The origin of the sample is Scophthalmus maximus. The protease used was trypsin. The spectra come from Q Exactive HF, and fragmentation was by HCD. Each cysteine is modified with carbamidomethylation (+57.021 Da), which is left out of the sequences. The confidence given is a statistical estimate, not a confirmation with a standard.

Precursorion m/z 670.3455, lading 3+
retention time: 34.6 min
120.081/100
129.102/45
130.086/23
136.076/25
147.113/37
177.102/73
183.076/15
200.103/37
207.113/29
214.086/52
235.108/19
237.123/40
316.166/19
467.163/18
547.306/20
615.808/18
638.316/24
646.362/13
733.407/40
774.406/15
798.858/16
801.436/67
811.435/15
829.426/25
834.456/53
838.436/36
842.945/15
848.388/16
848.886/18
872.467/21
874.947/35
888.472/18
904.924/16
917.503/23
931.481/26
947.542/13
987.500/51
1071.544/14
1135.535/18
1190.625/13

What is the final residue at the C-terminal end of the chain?
K = lysine.

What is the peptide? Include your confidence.
FSVENNKDQLTSVSEALK (confident)

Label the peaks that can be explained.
{"imm(F)": 120.081, "y1-H2O": 129.102, "y1-NH3": 130.086, "y1": 147.113, "a2": 207.113, "b2": 235.108, "b3-H2O": 316.166, "y5": 547.306, "y7": 733.407, "y15-H2O++": 829.426, "y8": 834.456, "y15++": 838.436, "y17++": 931.481, "y9": 947.542, "y11": 1190.625}

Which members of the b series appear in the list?
b2.

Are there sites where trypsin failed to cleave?
1, C-terminal to K7.

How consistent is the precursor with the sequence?
The calculated m/z equals 670.3444; accordingly, the error equals +1.7 ppm.

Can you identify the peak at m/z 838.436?
m/z: 838.436 | Ion: y15++ | Description: the last 15 residues (ENNKDQLTSVSEALK), charge 2+